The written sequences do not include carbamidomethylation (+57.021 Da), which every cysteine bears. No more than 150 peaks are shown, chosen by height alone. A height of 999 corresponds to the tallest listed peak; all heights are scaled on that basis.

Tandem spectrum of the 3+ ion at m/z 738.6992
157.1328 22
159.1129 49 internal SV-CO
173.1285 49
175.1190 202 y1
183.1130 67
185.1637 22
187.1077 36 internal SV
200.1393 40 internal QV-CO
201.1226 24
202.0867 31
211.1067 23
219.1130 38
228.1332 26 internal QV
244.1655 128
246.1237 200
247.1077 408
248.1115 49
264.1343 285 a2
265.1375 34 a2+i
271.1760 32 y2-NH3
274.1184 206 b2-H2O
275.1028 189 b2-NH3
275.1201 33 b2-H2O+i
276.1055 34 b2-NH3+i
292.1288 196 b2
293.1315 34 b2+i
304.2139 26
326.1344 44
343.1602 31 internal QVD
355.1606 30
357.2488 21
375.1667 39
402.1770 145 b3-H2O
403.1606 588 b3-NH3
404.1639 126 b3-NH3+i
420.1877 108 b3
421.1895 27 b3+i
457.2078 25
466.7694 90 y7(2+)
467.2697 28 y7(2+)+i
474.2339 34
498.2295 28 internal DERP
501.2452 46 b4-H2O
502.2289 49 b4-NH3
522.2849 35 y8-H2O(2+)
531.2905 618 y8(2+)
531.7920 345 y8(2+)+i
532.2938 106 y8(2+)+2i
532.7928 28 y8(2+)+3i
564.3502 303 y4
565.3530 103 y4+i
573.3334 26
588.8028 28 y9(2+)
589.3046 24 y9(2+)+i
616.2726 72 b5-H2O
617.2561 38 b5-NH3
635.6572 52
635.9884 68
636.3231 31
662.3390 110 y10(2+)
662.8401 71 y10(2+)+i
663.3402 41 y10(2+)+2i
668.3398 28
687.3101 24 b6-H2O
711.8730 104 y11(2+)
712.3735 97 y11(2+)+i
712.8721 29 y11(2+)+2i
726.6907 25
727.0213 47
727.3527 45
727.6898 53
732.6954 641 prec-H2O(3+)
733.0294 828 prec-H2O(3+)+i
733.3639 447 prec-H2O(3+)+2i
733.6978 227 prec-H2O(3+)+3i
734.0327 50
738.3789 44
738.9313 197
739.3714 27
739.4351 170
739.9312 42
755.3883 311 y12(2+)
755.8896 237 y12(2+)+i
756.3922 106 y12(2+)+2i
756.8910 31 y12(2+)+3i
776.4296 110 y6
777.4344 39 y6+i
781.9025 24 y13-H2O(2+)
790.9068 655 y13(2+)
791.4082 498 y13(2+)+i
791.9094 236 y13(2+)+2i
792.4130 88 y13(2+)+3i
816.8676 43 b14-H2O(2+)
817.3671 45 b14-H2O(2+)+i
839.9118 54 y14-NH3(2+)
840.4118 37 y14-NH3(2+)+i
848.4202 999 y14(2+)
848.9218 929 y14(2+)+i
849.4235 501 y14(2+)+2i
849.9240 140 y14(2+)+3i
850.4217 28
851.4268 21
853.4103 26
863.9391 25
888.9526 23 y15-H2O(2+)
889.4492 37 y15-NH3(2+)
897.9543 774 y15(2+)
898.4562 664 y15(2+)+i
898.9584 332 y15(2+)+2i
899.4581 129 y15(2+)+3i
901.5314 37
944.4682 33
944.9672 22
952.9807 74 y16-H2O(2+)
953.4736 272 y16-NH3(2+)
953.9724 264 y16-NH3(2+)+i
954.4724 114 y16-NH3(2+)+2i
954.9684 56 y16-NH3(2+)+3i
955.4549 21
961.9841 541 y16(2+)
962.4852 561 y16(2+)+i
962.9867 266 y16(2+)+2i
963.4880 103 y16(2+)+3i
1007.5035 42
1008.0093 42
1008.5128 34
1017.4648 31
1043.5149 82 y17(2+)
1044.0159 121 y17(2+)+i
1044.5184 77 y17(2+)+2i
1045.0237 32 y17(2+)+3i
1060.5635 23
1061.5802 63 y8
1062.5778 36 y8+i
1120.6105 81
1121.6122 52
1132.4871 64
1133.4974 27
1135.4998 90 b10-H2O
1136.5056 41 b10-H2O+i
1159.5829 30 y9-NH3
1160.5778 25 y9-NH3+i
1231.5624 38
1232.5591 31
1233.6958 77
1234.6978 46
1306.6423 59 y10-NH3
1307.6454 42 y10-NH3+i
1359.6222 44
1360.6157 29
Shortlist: {"QYQVDASVFDERPDYLLR": "secure, 99%"}
Calculated mass: 2213.0753 Da; Precursor error: +0.2 ppm; Matched intensity: 85%; Observed mass: 2213.076 Da

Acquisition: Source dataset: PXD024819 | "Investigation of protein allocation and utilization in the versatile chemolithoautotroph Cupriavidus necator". The sample under study is from Cupriavidus necator H16. Peptides were produced with trypsin as the protease. The spectra come from Q Exactive HF, and fragmentation was by HCD.